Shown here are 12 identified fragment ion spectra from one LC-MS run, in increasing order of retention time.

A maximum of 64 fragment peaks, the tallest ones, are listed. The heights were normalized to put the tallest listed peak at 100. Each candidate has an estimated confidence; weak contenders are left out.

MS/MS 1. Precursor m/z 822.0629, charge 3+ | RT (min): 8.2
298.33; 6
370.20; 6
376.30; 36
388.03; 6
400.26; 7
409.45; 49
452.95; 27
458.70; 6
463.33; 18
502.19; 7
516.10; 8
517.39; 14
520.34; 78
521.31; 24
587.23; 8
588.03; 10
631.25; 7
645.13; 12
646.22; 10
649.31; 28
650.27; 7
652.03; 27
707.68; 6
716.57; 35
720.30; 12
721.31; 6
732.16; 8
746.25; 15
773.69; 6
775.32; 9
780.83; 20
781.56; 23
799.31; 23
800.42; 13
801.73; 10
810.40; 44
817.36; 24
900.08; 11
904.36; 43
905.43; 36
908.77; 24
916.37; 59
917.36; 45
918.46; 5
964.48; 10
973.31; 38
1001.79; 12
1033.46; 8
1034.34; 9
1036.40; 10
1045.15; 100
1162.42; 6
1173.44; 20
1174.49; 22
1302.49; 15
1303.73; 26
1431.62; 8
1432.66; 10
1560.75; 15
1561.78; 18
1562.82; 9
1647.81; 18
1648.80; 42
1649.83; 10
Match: [TMT6plex]-ENGTDAVQEEEESPAEGSK[TMT6plex]
Probability: 0.99
Elemental formula: C95[13C]8H164N24[15N]2O43
Calculated monoisotopic mass: 2463.1655 Da
Error: +0.6 ppm
Protein's organism: Mus musculus
Order not fixed by the main ion series: E1-D5, Q8-E9, S13-P14
Peak assignments: 376.30: y1, 463.33: y2, 520.34: y3, 649.31: y4, 720.30: y5, 904.36: y7, 452.95: y7 2+, 1033.46: y8, 517.39: y8 2+, 1162.42: y9, 775.32: y12 2+, 1647.81: y13, 746.25: b5, 916.37: b7, 458.70: b7 2+, 1173.44: b9, 587.23: b9 2+, 1302.49: b10, 652.03: b10 2+, 1431.62: b11, 716.57: b11 2+, 1560.75: b12, 780.83: b12 2+, 973.31: b16 2+, 1001.79: b17 2+, 1045.15: b18 2+, 409.45: y6 2+ or b6 2+, 799.31: b6-H2O or y6-H2O, 817.36: y6 or b6, 1036.40: b18-H2O 2+ or b18-NH3 2+, 521.31: y3 13C, 650.27: y4 13C, 721.31: y5 13C

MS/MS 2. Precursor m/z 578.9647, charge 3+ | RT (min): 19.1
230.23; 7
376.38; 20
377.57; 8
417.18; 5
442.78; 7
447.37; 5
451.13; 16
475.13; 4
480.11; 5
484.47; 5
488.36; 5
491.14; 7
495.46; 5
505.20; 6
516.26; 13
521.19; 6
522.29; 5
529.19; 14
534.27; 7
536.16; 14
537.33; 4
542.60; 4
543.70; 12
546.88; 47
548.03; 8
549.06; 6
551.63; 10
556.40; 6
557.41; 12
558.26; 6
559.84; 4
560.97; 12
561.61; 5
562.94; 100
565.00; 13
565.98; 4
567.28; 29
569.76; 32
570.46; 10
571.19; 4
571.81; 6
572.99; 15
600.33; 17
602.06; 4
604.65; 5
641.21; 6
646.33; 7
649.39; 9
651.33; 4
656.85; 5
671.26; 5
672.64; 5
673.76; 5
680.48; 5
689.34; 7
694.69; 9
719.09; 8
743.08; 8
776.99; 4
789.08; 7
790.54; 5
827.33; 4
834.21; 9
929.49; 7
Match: [TMT6plex]-VTPNLM[Oxidation]GQLC[Carbamidomethyl]GSGR
Probability: 0.90
Elemental formula: C68[13C]4H124N21[15N]O23S2
Calculated monoisotopic mass: 1733.8756 Da
Error: -1.9 ppm
Order not fixed by the main ion series: V1-M6, G7-Q8, G11-R14
Peak assignments: 376.38: y4, 536.16: y5, 649.39: y6, 834.21: y8, 543.70: b8 2+, 600.33: b9 2+, 572.99: precursor-H2O 3+, 537.33: y5 13C

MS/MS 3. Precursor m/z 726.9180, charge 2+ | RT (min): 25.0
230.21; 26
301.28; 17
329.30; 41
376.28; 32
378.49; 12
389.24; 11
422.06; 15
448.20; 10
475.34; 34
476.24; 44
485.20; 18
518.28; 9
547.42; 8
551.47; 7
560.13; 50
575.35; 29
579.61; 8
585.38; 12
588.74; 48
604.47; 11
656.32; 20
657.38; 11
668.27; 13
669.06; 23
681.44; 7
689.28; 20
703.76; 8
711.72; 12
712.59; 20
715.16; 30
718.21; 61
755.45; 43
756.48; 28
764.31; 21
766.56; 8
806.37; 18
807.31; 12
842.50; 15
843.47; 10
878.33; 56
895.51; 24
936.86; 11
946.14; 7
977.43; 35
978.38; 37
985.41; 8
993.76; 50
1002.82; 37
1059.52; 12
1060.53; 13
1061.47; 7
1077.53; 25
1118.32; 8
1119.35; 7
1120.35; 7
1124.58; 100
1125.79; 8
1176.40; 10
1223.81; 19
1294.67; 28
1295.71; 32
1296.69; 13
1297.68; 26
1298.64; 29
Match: [TMT6plex]-VFVNC[Carbamidomethyl]EVK[TMT6plex]
Probability: 0.99
Elemental formula: C60[13C]8H111N13[15N]2O17S
Calculated monoisotopic mass: 1451.8212 Da
Error: +0.2 ppm
Protein's organism: Mus musculus
Order not fixed by the main ion series: none
Peak assignments: 376.28: y1, 475.34: y2, 604.47: y3, 764.31: y4, 878.33: y5, 977.43: y6, 1124.58: y7, 329.30: b1, 476.24: b2, 575.35: b3, 689.28: b4, 978.38: b6, 1077.53: b7, 1059.52: b7-H2O, 1060.53: b7-NH3, 301.28: a1, 448.20: a2, 547.42: a3, 718.21: precursor-H2O 2+, 1061.47: b7-NH3 13C

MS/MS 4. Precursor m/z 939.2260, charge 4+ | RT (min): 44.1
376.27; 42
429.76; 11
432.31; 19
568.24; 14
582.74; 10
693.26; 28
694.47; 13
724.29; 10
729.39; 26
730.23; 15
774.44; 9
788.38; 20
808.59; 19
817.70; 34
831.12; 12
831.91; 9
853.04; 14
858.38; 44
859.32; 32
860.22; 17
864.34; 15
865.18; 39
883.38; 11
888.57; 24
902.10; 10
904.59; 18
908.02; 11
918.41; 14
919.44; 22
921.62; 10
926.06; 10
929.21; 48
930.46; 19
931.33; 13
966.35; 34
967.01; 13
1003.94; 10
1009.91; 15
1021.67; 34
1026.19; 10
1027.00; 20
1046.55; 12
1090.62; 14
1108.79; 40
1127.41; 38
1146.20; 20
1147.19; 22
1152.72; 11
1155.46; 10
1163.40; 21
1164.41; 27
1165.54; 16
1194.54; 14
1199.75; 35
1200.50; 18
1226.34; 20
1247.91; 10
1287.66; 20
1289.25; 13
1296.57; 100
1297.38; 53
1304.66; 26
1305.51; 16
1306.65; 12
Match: [TMT6plex]-AMPAEEAPHPWQEFQNK[TMT6plex]PVGDQDTTDK[TMT6plex]
Probability: 0.99
Elemental formula: C157[13C]12H256N39[15N]3O52S
Calculated monoisotopic mass: 3752.8713 Da
Error: +1.0 ppm
Protein's organism: Mus musculus
Order not fixed by the main ion series: A1-M2, P3-E5, P8-H9, W11-E13, N16-K17, P18-Q22, T24-D26
Peak assignments: 376.27: y1, 693.26: y4, 808.59: y5, 1304.66: y10, 888.57: y12 2+, 1026.19: y14 2+, 1247.91: y17 2+, 1296.57: y18 2+, 966.35: y21 3+, 432.31: b2, 729.39: b5, 858.38: b6, 929.21: b7, 1163.40: b9, 926.06: b14 2+, 817.70: b17 3+, 918.41: y6-H2O, 919.44: y6-NH3, 1090.62: y15 2+ or y8-H2O, 730.23: b5 13C, 1305.51: y10 13C

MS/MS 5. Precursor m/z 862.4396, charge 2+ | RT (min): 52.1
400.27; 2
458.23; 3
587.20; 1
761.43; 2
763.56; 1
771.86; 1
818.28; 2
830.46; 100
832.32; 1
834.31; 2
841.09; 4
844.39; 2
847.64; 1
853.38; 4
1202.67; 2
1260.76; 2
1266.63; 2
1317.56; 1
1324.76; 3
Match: [TMT6plex]-IDEM[Oxidation]VC[Carbamidomethyl]FALPQR
Probability: 0.90
Elemental formula: C72[13C]4H123N18[15N]O22S2
Calculated monoisotopic mass: 1722.8636 Da
Error: +0.6 ppm
Protein's organism: Mus musculus
Order not fixed by the main ion series: I1-D2, E3-L9, P10-R12
Peak assignments: 400.27: y3, 458.23: b2, 1324.76: b9, 853.38: precursor-H2O 2+

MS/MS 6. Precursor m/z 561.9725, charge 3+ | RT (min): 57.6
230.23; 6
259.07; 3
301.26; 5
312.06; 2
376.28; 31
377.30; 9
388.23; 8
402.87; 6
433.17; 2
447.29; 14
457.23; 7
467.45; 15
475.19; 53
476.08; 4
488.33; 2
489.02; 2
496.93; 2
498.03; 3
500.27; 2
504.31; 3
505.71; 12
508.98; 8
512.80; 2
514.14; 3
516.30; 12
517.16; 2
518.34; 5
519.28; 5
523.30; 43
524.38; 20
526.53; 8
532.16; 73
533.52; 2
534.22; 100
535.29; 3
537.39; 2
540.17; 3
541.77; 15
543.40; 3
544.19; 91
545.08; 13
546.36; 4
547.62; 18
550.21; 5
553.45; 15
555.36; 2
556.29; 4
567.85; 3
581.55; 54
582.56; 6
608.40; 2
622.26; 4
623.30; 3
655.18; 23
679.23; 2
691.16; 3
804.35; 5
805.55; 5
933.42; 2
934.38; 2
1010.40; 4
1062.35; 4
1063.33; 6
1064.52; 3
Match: [TMT6plex]-TC[Carbamidomethyl]EALEEVFK[TMT6plex]
Probability: 0.90
Elemental formula: C69[13C]8H124N14[15N]2O23S
Calculated monoisotopic mass: 1682.8955 Da
Error: +0.1 ppm
Protein's organism: Mus musculus
Order not fixed by the main ion series: T1-L5
Peak assignments: 376.28: y1, 523.30: y2, 804.35: b5, 402.87: b5 2+, 933.42: b6, 467.45: b6 2+, 1062.35: b7, 532.16: b7 2+, 581.55: b8 2+, 655.18: b9 2+, 377.30: y1 13C, 524.38: y2 13C

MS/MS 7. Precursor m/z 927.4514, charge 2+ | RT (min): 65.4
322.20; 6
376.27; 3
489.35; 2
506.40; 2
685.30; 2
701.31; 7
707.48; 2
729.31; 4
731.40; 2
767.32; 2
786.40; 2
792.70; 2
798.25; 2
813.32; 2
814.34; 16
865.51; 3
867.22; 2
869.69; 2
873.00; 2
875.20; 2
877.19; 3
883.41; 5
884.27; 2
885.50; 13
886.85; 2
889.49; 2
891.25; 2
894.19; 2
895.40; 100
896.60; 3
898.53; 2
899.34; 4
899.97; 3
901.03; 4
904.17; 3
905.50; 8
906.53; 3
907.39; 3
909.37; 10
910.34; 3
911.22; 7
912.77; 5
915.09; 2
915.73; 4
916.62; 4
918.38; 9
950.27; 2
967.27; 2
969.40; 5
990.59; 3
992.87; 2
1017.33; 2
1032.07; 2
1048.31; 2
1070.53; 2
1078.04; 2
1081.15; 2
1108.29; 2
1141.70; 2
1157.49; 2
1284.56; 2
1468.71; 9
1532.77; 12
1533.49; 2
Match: [TMT6plex]-YLGGSM[Oxidation]DLSTFDFR
Probability: 0.90
Elemental formula: C80[13C]4H125N18[15N]O26S
Calculated monoisotopic mass: 1852.8868 Da
Error: +0.8 ppm
Protein's organism: Mus musculus
Order not fixed by the main ion series: Y1-L2, G3-S5, M6-D7, L8-S9, T10-D12, F13-R14
Peak assignments: 322.20: y2, 685.30: y5, 885.50: y7, 506.40: b2, 707.48: b5, 969.40: b7, 1532.77: b12, 918.38: precursor-H2O 2+

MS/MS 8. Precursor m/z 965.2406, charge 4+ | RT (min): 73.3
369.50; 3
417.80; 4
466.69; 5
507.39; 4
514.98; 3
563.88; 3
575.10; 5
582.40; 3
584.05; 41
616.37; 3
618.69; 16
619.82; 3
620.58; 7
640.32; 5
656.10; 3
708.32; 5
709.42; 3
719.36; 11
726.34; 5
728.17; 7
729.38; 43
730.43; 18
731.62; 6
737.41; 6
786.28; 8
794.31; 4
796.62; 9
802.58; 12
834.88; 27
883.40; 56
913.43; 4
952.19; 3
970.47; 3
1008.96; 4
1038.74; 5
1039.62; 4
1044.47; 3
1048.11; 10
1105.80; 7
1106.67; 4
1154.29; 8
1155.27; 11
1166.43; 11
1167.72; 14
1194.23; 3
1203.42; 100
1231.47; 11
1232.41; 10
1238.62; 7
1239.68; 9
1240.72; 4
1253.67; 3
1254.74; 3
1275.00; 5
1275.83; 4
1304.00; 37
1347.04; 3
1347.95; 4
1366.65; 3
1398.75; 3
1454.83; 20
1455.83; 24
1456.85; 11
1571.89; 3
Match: [TMT6plex]-ELSGLPSGPSVGSGPPPPPPGPPPPPIPTSSGSDDSASR
Probability: 0.90
Elemental formula: C166[13C]4H266N43[15N]O58
Calculated monoisotopic mass: 3856.9322 Da
Error: +0.3 ppm
Protein's organism: Mus musculus
Order not fixed by the main ion series: E1-G4, P6-S7, G8-V11, G12-S13, P17-G21, P28-S31, G32-R39
Peak assignments: 794.31: y8, 1166.43: y12, 584.05: y12 2+, 640.32: y13 2+, 786.28: y16 2+, 834.88: y17 2+, 883.40: y18 2+, 1105.80: y23 2+, 1231.47: y26 2+, 616.37: b4, 729.38: b5, 913.43: b7, 1253.67: b11, 1454.83: b14, 719.36: y7-H2O, 730.43: b5 13C

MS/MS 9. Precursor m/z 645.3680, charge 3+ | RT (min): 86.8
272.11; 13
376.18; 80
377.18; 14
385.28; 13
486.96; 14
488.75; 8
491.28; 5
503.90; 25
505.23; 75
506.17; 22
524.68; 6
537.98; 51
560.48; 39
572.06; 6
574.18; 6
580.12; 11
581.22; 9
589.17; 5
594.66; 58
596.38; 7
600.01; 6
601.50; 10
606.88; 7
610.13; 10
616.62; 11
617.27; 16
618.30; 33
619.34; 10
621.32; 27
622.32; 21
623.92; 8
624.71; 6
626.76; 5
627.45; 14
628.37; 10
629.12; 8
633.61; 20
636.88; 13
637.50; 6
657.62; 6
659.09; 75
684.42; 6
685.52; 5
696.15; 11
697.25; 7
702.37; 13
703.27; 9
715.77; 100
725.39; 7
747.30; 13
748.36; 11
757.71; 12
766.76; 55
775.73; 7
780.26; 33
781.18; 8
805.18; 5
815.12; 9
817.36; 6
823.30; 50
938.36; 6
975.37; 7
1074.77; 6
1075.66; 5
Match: [TMT6plex]-DYIPGAEVLELEK[TMT6plex]
Probability: 0.99
Elemental formula: C83[13C]8H146N16[15N]2O27
Calculated monoisotopic mass: 1933.0814 Da
Error: +0.4 ppm
Protein's organism: Mus musculus
Order not fixed by the main ion series: D1-I3, P4-G5, A6-E7
Peak assignments: 376.18: y1, 505.23: y2, 618.30: y3, 580.12: y8 2+, 621.32: b3, 975.37: b7, 488.75: b7 2+, 537.98: b8 2+, 594.66: b9 2+, 659.09: b10 2+, 715.77: b11 2+, 780.26: b12 2+, 747.30: y4 or a5, 377.18: y1 13C, 506.17: y2 13C, 619.34: y3 13C

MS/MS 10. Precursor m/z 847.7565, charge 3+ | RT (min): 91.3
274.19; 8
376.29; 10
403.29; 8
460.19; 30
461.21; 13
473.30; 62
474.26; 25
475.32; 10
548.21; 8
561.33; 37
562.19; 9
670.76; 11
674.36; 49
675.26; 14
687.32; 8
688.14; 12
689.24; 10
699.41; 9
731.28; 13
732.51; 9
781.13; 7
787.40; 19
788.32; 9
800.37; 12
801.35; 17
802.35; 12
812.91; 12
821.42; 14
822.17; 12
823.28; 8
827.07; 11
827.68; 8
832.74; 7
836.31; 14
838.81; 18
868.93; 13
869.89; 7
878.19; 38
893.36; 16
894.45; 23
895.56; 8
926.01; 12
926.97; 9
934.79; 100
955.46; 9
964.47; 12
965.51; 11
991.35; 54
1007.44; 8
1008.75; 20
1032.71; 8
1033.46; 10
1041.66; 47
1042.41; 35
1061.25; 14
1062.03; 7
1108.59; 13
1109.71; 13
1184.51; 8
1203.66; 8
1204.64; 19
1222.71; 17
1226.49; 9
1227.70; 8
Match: [TMT6plex]-QMQYLDSMNGEDLLLTGEVR
Probability: 0.90
Elemental formula: C105[13C]4H178N27[15N]O37S2
Calculated monoisotopic mass: 2540.2454 Da
Error: +0.9 ppm
Protein's organism: Mus musculus
Order not fixed by the main ion series: Q1-L5, D6-S7, N9-G10, E11-D12, V19-R20
Peak assignments: 274.19: y2, 403.29: y3, 460.19: y4, 561.33: y5, 674.36: y6, 787.40: y7, 893.36: b5, 548.21: b7 2+, 1226.49: b8, 699.41: b10 2+, 821.42: b12 2+, 878.19: b13 2+, 934.79: b14 2+, 991.35: b15 2+, 1041.66: b16 2+, 868.93: b13-H2O 2+, 1032.71: b16-H2O 2+, 562.19: y5 13C, 675.26: y6 13C, 788.32: y7 13C

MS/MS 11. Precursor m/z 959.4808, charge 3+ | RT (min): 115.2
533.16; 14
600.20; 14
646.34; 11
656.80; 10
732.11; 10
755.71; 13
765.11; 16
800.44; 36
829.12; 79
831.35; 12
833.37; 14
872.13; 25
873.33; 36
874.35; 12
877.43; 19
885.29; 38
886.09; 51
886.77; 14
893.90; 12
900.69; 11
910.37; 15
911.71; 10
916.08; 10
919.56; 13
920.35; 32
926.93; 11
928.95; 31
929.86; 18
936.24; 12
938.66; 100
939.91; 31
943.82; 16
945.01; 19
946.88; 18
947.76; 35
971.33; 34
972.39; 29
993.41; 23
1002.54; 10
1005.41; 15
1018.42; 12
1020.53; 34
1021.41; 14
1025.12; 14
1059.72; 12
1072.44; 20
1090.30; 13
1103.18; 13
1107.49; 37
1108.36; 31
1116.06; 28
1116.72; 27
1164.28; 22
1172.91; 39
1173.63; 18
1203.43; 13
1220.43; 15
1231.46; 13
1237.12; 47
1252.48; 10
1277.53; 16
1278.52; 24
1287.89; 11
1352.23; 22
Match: [TMT6plex]-C[Carbamidomethyl]MDHVVPMISEAGLSFNLIQTER
Probability: 0.99
Elemental formula: C121[13C]4H203N32[15N]O38S3
Calculated monoisotopic mass: 2875.4233 Da
Error: -1.0 ppm
Protein's organism: Mus musculus
Order not fixed by the main ion series: C1-V6, P7-M8, S10-A12, Q20-R23
Peak assignments: 533.16: y4, 646.34: y5, 873.33: y7, 1020.53: y8, 1107.49: y9, 1220.43: y10, 1277.53: y11, 971.33: b6, 600.20: b8 2+, 656.80: b9 2+, 800.44: b12 2+, 829.12: b13 2+, 885.29: b14 2+, 928.95: b15 2+, 1002.54: b16 2+, 1059.72: b17 2+, 1116.06: b18 2+, 1172.91: b19 2+, 755.71: b11-H2O 2+, 993.41: b16-H2O 2+, 874.35: y7 13C, 1021.41: y8 13C, 1108.36: y9 13C

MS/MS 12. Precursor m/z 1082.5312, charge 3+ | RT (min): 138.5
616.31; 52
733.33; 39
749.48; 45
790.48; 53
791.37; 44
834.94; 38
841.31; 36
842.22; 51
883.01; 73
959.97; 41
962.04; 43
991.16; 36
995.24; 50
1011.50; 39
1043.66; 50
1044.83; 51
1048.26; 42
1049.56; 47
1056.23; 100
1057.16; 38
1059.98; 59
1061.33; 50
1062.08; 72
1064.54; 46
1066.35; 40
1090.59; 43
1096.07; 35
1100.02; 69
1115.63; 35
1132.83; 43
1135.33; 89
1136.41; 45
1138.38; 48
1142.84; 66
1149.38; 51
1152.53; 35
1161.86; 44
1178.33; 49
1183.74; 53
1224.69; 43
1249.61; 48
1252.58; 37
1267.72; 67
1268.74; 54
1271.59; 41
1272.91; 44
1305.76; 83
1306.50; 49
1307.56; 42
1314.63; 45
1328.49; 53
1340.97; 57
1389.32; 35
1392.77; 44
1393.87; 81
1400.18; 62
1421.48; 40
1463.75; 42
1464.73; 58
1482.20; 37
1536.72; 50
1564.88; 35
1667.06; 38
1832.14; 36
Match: [TMT6plex]-AEADTFMFEGHDTTASGLSWILYNLAR
Probability: 0.99
Elemental formula: C143[13C]4H218N35[15N]O45S
Calculated monoisotopic mass: 3244.5702 Da
Error: +0.5 ppm
Order not fixed by the main ion series: A1-D4, T5-E9, D12-T13, S16-L18, S19-I21, L22-A26
Peak assignments: 749.48: y6, 1135.33: y9, 1392.77: y12, 1463.75: y13, 1564.88: y14, 959.97: y17 2+, 616.31: b4, 1271.59: b9, 1328.49: b10, 733.33: b11 2+, 841.31: b13 2+, 1056.23: b18 2+, 1536.72: b26 2+, 1305.76: y11 or b22 2+, 1136.41: y9 13C

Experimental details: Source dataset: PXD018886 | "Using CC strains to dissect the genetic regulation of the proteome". The sample derives from Mus musculus. Experimental condition: material: liver; strain: Collaborative Cross inbred strains (mixed); mixed: 10 Collaborative Cross mice of both sexes plus pooled reference channel. The enzyme used for digestion was trypsin. Spectra from Orbitrap Fusion Lumos, fragmentation method CID. Fragments were measured at unit resolution, so match them within 0.5 m/z.